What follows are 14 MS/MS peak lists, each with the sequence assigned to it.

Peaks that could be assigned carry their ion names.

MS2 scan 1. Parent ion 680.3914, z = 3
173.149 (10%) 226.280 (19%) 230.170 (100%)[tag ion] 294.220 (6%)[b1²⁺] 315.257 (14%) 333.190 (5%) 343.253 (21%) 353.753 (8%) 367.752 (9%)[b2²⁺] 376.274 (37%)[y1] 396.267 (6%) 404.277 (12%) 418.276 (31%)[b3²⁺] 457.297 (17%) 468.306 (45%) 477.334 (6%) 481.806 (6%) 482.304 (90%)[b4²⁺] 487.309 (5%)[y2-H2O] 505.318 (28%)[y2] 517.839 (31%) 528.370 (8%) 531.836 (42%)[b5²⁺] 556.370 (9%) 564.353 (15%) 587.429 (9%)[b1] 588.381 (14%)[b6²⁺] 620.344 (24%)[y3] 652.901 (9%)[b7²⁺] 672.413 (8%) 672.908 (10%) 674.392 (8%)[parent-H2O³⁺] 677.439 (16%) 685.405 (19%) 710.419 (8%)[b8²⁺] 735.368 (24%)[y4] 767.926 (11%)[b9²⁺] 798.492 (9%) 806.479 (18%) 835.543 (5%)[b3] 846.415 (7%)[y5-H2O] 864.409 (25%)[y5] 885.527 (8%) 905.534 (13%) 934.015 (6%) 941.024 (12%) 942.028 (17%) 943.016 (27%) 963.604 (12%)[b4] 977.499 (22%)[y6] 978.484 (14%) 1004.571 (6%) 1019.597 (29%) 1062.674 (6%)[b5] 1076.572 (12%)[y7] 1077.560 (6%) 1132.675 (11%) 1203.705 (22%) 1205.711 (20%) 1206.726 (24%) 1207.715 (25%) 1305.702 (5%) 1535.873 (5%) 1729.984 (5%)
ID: (tmt)-K(tmt)FTQVLEDDEK(tmt) [0.99]
Modifications: a TMT 6/10/11-plex tag on the N-terminus, a TMT 6/10/11-plex tag on K1 and a TMT 6/10/11-plex tag on K11 | Formula: C83[13C]12H154N17[15N]3O28 | Error: -1.5 ppm | Intensity explained: 49%

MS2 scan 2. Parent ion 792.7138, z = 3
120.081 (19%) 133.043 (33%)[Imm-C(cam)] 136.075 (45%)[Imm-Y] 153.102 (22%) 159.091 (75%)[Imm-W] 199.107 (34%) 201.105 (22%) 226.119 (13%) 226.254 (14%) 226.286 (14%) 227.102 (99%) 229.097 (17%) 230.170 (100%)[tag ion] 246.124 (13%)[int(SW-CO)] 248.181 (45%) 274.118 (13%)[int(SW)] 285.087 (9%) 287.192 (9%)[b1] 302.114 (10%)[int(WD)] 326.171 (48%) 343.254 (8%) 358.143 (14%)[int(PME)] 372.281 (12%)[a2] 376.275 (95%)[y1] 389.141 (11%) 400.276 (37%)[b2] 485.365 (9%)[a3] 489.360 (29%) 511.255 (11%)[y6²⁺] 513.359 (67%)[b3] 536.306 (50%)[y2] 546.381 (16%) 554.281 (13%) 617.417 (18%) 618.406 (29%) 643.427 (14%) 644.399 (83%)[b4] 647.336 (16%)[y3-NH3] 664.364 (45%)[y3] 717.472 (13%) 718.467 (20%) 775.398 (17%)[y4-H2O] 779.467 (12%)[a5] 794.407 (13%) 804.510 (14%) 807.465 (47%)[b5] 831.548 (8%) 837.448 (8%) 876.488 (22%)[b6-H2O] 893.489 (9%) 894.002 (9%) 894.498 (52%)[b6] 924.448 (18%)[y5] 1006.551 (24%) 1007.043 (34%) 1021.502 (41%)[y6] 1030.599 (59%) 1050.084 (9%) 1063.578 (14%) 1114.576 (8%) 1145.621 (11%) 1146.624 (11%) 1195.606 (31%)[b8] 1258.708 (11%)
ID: (tmt)-GLIMYSWDC(cam)PMEQC(cam)K(tmt) [0.99]
Modifications: a TMT 6/10/11-plex tag on the N-terminus, carbamidomethylation on C9, carbamidomethylation on C14 and a TMT 6/10/11-plex tag on K15 | Formula: C98[13C]8H164N22[15N]2O29S4 | Error: +0.3 ppm | Intensity explained: 56%

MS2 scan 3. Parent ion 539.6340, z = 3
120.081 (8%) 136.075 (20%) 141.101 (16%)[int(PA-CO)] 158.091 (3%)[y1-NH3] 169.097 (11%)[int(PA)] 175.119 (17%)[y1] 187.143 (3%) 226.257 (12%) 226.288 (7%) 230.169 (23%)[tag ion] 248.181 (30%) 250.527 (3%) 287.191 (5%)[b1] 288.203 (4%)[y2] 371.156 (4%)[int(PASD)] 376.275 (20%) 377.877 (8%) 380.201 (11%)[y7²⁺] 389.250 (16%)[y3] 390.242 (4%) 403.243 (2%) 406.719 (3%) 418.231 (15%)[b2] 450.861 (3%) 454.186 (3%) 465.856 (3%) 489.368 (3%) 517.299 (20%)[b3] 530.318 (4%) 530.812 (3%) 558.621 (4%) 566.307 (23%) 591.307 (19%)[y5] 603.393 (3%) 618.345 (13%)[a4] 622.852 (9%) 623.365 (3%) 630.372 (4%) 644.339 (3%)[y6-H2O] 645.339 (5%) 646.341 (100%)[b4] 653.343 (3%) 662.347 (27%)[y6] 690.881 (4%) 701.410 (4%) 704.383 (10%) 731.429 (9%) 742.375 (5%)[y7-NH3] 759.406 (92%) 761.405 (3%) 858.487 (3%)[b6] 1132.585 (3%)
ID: (tmt)-GMVELVPASDTLR [0.99]
Modifications: a TMT 6/10/11-plex tag on the N-terminus | Formula: C67[13C]4H122N17[15N]O22S | Error: -0.3 ppm | Intensity explained: 50%

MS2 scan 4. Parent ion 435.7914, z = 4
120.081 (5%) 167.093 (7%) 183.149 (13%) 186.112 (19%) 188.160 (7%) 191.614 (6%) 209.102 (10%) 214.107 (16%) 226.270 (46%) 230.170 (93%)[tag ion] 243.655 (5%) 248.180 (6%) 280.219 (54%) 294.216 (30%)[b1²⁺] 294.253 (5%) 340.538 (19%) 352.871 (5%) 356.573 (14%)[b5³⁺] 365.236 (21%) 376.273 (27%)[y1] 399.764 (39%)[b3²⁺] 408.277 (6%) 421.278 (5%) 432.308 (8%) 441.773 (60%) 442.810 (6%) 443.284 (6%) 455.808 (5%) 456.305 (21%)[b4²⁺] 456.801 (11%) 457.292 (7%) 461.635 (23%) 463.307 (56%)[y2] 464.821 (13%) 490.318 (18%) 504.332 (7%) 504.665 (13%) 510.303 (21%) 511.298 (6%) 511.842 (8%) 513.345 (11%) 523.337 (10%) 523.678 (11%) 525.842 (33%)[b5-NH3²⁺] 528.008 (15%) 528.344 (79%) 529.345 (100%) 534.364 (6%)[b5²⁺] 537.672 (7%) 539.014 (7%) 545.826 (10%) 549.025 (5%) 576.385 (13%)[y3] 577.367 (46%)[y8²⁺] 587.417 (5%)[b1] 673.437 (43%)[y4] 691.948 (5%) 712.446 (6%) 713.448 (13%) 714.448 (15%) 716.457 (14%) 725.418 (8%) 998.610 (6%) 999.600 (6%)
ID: (tmt)-K(tmt)PNLRPISK(tmt) [0.99]
Modifications: a TMT 6/10/11-plex tag on the N-terminus, a TMT 6/10/11-plex tag on K1 and a TMT 6/10/11-plex tag on K9 | Formula: C71[13C]12H145N18[15N]3O18 | Error: -1.4 ppm | Intensity explained: 35%

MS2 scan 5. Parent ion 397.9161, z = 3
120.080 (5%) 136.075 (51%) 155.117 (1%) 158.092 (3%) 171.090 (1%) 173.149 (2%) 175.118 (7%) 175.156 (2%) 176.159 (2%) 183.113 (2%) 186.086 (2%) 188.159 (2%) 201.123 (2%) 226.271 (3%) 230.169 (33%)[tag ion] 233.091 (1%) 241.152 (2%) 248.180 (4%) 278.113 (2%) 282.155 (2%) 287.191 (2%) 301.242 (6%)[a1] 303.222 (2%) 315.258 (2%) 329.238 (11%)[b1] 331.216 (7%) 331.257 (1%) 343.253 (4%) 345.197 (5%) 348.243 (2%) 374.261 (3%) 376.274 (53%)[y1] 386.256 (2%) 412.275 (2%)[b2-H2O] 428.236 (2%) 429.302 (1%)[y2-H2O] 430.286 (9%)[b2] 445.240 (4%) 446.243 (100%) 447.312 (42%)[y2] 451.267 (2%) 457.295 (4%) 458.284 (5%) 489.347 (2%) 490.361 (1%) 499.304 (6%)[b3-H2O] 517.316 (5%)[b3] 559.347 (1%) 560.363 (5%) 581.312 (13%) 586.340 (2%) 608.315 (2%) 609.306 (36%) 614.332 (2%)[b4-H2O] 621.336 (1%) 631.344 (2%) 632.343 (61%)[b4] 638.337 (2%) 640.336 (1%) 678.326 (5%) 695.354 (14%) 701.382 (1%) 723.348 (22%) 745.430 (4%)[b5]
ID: (tmt)-VTSDLAK(tmt) [0.98]
Modifications: a TMT 6/10/11-plex tag on the N-terminus and a TMT 6/10/11-plex tag on K7 | Formula: C47[13C]8H96N10[15N]2O16 | Error: -1.0 ppm | Intensity explained: 40%

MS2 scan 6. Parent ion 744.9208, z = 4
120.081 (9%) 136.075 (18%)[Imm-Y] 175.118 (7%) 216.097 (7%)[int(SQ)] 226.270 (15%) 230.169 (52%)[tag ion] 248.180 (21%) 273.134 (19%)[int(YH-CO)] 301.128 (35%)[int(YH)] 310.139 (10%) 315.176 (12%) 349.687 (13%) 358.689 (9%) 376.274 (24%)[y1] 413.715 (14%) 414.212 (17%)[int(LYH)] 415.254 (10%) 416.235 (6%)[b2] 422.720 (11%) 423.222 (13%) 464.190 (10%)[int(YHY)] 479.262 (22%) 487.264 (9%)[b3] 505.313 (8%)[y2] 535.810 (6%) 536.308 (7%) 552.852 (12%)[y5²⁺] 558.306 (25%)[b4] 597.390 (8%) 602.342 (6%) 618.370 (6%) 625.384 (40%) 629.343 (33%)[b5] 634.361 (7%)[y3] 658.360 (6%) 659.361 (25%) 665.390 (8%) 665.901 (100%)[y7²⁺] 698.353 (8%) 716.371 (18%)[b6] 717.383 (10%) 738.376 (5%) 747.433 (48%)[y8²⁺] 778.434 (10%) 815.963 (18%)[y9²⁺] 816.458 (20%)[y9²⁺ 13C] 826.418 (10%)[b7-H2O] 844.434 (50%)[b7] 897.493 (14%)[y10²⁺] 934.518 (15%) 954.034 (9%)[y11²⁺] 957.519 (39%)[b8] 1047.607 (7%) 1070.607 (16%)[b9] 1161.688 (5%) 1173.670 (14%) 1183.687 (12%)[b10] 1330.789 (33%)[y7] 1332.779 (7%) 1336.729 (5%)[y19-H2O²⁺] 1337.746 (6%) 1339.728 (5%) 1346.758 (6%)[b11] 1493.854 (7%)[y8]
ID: (tmt)-GEAAASQLILYHYPELK(tmt)EEK(tmt) [0.99]
Modifications: a TMT 6/10/11-plex tag on the N-terminus, a TMT 6/10/11-plex tag on K17 and a TMT 6/10/11-plex tag on K20 | Formula: C128[13C]12H221N28[15N]3O39 | Error: -1.2 ppm | Intensity explained: 65%

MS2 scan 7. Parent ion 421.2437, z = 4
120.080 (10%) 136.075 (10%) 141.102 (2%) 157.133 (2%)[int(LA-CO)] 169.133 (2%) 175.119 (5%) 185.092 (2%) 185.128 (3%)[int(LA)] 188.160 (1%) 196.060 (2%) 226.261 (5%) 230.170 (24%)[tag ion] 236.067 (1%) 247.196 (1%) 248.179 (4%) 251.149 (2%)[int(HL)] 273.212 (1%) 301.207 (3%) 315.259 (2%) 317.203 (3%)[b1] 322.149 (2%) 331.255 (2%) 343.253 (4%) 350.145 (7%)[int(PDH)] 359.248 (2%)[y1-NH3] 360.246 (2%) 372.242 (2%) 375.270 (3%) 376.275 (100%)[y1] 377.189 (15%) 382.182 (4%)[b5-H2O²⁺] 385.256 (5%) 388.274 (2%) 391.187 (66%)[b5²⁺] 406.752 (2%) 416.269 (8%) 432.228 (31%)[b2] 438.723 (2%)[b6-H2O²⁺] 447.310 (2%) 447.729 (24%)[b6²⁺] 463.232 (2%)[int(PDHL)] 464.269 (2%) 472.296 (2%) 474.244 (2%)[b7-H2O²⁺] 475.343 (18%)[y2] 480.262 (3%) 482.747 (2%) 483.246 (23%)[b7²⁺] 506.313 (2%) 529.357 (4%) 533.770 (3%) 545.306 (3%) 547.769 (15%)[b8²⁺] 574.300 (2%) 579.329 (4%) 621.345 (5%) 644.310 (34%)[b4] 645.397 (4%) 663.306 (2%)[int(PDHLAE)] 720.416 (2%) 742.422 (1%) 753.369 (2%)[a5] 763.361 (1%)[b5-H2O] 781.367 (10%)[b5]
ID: (tmt)-SDPDHLAELVK(tmt) [0.99]
Modifications: a TMT 6/10/11-plex tag on the N-terminus and a TMT 6/10/11-plex tag on K11 | Formula: C69[13C]8H126N16[15N]2O23 | Error: +0.3 ppm | Intensity explained: 73%

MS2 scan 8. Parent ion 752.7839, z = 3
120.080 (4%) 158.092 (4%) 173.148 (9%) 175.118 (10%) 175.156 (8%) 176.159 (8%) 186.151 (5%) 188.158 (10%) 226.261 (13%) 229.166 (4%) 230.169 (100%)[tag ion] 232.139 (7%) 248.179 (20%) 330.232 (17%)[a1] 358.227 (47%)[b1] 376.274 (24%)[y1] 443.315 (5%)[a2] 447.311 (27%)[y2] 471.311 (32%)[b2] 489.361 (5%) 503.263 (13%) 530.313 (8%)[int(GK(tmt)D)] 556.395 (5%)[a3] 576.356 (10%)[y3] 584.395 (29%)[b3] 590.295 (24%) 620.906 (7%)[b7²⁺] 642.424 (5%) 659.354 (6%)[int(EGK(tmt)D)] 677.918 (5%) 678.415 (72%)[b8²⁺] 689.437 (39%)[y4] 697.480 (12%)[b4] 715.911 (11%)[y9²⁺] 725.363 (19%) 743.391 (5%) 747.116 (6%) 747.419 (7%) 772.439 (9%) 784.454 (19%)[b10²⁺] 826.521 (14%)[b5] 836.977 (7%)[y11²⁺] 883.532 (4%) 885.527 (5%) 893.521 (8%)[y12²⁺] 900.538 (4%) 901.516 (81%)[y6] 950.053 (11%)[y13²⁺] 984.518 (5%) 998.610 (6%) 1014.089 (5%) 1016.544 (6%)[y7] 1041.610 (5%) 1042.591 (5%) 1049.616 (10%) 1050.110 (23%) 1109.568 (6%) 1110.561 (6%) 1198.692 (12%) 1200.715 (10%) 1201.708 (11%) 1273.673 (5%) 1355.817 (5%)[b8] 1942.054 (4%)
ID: (tmt)-QLILEGK(tmt)DPDLEAK(tmt) [0.99]
Modifications: a TMT 6/10/11-plex tag on the N-terminus, a TMT 6/10/11-plex tag on K7 and a TMT 6/10/11-plex tag on K14 | Formula: C93[13C]12H177N20[15N]3O30 | Error: -2.1 ppm | Intensity explained: 65%

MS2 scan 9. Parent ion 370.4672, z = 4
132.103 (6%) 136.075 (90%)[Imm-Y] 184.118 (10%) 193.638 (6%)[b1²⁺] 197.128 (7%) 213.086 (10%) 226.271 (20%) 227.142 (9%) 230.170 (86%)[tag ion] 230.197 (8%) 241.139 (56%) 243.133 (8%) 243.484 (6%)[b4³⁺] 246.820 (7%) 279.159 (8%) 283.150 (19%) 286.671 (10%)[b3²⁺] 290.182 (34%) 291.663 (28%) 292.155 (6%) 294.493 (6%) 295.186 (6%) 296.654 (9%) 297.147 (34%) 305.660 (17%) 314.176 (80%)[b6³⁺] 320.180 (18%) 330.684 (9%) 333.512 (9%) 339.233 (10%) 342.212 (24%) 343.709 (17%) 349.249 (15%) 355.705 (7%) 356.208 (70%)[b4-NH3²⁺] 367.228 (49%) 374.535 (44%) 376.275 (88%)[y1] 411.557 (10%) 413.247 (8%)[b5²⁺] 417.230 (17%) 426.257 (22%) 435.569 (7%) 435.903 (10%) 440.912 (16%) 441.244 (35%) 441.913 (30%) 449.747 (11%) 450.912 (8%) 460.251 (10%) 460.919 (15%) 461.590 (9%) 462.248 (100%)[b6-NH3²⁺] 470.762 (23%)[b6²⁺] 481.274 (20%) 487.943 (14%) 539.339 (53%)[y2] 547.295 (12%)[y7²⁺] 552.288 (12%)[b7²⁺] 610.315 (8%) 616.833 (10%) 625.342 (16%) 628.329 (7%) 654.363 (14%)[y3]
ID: (tmt)-RGERPDYK(tmt) [0.98]
Modifications: a TMT 6/10/11-plex tag on the N-terminus and a TMT 6/10/11-plex tag on K8 | Formula: C59[13C]8H109N17[15N]2O18 | Error: -0.7 ppm | Intensity explained: 46%

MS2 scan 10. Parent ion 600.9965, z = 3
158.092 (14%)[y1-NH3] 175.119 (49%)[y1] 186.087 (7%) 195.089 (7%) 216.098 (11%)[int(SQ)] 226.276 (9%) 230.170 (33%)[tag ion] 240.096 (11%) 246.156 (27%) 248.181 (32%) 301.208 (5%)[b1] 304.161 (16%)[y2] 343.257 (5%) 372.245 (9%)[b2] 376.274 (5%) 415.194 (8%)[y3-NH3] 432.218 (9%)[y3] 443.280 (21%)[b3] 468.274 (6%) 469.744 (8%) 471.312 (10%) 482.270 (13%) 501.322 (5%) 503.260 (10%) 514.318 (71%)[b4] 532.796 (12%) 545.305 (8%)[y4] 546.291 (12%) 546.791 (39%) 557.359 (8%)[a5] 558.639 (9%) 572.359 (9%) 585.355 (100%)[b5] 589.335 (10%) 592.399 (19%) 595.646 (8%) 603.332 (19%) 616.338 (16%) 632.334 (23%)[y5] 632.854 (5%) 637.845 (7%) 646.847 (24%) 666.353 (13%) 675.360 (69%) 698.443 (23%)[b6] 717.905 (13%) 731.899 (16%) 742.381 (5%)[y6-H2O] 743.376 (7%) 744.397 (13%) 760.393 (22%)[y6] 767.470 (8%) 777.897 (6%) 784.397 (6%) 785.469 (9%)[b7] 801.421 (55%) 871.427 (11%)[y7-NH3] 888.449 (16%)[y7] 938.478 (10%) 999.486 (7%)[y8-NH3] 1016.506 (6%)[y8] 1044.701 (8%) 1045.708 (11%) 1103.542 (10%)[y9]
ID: (tmt)-AAAAALSQQQSLQER [0.99]
Modifications: a TMT 6/10/11-plex tag on the N-terminus | Formula: C72[13C]4H130N23[15N]O26 | Error: -0.9 ppm | Intensity explained: 46%

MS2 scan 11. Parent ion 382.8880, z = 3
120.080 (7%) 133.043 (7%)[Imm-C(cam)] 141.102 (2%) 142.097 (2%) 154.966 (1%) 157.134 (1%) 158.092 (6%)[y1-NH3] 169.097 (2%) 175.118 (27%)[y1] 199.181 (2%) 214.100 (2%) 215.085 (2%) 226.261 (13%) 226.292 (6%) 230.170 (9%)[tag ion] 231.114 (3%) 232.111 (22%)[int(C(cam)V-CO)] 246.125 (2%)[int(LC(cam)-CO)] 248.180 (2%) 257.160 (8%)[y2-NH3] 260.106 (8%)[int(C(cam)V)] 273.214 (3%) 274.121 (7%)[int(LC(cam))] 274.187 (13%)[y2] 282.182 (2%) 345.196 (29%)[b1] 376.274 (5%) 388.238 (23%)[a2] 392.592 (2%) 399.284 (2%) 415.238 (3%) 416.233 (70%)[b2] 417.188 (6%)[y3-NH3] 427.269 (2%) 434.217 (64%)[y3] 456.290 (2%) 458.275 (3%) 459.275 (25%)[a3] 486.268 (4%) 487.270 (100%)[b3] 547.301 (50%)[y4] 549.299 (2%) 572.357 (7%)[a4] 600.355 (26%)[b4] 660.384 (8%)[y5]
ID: (tmt)-DAALLC(cam)VR [0.99]
Modifications: a TMT 6/10/11-plex tag on the N-terminus and carbamidomethylation on C6 | Formula: C46[13C]4H88N13[15N]O14S | Error: -0.7 ppm | Intensity explained: 88%

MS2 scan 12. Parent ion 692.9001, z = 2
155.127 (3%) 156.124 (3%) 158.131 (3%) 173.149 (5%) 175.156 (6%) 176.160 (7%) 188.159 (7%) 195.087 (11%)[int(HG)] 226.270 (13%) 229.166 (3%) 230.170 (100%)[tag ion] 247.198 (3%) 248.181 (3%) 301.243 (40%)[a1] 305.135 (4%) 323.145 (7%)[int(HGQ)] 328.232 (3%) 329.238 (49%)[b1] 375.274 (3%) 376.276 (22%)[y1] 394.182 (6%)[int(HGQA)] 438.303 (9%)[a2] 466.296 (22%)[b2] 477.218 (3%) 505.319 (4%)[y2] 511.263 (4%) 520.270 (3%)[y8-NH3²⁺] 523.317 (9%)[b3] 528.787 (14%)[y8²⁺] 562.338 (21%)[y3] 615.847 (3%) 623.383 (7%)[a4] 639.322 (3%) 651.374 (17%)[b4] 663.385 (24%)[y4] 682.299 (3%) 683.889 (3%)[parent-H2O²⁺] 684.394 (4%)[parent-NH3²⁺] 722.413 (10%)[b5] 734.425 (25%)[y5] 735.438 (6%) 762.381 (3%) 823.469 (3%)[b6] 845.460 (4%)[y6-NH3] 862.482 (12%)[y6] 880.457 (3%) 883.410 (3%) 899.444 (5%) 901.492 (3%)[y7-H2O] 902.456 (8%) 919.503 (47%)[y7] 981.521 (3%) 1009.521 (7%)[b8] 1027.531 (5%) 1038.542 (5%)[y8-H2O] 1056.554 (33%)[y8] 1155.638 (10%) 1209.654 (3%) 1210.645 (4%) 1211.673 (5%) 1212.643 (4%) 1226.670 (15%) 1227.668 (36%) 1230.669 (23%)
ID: (tmt)-VHGQATGEK(tmt) [0.99]
Modifications: a TMT 6/10/11-plex tag on the N-terminus and a TMT 6/10/11-plex tag on K9 | Formula: C54[13C]8H103N15[15N]2O18 | Error: -1.4 ppm | Intensity explained: 70%

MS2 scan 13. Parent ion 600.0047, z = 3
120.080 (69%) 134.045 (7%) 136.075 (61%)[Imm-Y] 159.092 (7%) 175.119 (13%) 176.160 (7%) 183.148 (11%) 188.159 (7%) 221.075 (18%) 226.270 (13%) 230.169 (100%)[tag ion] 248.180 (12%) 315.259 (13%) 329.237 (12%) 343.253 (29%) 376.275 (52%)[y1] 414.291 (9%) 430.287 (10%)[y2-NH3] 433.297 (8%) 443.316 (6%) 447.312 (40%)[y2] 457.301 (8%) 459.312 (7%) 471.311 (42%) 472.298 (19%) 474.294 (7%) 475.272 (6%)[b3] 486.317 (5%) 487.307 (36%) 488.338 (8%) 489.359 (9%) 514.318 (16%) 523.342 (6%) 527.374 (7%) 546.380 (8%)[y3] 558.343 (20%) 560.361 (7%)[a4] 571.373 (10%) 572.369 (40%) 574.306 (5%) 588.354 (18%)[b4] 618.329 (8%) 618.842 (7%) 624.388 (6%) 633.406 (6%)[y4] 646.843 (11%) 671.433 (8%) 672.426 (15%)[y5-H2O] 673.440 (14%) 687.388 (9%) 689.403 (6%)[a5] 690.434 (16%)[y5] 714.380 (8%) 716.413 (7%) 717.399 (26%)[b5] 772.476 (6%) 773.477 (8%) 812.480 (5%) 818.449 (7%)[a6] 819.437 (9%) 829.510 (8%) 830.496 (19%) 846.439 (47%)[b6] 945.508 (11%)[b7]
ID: (tmt)-GSTLEEVYGSVAK(tmt) [0.99]
Modifications: a TMT 6/10/11-plex tag on the N-terminus and a TMT 6/10/11-plex tag on K13 | Formula: C74[13C]8H134N16[15N]2O26 | Error: -0.2 ppm | Intensity explained: 41%

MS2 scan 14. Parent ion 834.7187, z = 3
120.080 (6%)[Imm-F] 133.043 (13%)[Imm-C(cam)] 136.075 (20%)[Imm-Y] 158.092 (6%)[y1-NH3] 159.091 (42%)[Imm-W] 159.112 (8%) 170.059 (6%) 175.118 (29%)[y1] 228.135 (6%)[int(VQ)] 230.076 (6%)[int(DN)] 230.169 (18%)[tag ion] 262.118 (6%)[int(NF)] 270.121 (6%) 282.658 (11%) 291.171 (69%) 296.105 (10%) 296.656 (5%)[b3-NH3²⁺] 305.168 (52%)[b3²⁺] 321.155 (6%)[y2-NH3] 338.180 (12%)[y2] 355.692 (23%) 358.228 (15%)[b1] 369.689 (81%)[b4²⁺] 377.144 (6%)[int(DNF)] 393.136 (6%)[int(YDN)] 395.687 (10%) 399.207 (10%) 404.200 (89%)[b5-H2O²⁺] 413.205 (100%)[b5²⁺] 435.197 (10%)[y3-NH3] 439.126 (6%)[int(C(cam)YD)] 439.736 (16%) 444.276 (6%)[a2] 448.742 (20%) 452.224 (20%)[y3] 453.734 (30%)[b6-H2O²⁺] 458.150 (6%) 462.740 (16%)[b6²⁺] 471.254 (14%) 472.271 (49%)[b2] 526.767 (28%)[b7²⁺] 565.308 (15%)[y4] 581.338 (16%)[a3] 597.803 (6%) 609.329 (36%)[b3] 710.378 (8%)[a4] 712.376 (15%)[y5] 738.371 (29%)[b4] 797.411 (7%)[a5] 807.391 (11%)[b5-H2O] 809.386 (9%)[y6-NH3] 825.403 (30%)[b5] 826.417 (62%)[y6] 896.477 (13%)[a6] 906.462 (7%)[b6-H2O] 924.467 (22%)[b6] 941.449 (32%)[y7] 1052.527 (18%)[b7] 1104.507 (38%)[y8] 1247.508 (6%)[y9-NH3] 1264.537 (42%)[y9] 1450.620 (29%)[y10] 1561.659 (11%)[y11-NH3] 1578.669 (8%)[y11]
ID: (tmt)-QNHESVQWC(cam)YDNFINYR [0.99]
Modifications: a TMT 6/10/11-plex tag on the N-terminus and carbamidomethylation on C9 | Formula: C108[13C]4H157N30[15N]O33S | Error: -1.7 ppm | Intensity explained: 84%

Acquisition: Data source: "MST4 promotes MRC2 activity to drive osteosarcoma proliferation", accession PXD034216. Organism(s): Homo sapiens. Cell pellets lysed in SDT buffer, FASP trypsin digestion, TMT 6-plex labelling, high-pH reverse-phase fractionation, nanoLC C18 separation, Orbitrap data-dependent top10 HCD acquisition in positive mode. Sample conditions: strain: SaOS-2; material: osteosarcoma cells; tmt mix: MST4 overexpression and empty vector control, three replicates each. Protein digestion was performed with trypsin. Fragmentation: HCD; instrument: Orbitrap Fusion.